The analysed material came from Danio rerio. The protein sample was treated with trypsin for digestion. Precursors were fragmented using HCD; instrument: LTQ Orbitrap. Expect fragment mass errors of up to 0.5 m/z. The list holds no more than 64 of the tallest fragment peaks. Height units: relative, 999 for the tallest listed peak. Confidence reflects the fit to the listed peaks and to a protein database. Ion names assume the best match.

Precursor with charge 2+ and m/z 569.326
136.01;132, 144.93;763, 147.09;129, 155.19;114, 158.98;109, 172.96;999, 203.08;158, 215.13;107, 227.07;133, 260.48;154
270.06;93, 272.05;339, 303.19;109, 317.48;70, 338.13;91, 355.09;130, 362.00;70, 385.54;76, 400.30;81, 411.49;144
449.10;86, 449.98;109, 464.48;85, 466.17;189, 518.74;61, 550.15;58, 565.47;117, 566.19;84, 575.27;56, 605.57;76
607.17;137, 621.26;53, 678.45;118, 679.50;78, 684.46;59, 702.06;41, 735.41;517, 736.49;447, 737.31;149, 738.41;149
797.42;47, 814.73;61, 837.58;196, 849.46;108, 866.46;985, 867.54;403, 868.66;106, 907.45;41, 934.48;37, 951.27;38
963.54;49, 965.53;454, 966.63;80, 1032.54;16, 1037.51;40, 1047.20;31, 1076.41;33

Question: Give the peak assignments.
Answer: 147.09 y1 +K, 303.19 y2 +R, 466.17 y3 +Y, 565.47 y4 +V, 678.45 y5 +L, 735.41 y6 +G, 866.46 y7 +M, 965.53 y8 +V, 518.74 y9²⁺ +A, 172.96 b2 +TA, 272.05 b3 +V, 849.46 y7-NH3, 155.19 b2-H2O, 144.93 a2, 963.54 a9, 136.01 imm Y, 867.54 y7 M+1, 966.63 y8 M+1

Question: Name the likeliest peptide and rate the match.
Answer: TAVMGLVYRK
Conf.: very strong, 99%